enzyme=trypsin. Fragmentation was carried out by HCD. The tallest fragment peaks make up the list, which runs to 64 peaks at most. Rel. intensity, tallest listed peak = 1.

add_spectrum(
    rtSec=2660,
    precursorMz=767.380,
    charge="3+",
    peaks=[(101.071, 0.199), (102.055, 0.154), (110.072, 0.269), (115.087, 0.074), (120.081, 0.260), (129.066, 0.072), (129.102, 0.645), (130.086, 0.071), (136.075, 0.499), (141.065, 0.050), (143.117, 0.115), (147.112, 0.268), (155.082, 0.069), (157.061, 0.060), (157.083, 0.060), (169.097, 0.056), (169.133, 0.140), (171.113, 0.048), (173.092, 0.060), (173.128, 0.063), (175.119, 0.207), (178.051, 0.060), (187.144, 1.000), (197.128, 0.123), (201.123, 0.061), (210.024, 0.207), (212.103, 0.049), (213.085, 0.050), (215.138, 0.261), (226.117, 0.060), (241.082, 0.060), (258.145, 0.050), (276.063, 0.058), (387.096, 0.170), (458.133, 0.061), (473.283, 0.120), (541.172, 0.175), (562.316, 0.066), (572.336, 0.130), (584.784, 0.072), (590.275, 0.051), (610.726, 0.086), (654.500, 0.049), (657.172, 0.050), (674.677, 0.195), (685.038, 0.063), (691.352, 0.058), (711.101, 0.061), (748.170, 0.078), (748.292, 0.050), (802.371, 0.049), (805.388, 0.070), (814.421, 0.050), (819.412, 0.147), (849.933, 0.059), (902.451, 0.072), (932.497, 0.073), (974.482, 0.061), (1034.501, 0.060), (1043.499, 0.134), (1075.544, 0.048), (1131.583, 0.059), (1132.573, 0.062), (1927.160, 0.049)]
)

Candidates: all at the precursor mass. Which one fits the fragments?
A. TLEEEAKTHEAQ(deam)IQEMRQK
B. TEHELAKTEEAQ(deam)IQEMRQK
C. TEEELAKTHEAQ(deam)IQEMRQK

The answer is A. Ion matches (b and y): 13 for A, 9 for B and 11 for C.

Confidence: very high, 99%
Peak identities: 187.144 (a2), 129.102 (y1-H2O), 110.072 (imm H), 147.112 (y1), 215.138 (b2), 101.071 (imm Q), 102.055 (imm E), 819.412 (y6), 1043.499 (y17++), 197.128 (b2-H2O), 932.497 (y7), 902.451 (b8), 584.784 (b10++), 130.086 (y1-NH3), 805.388 (b14++), 562.316 (y4), 1132.573 (y9), 1034.501 (y17-H2O++), 849.933 (y14++), 691.352 (y5), 258.145 (y2-NH3), 814.421 (y13++)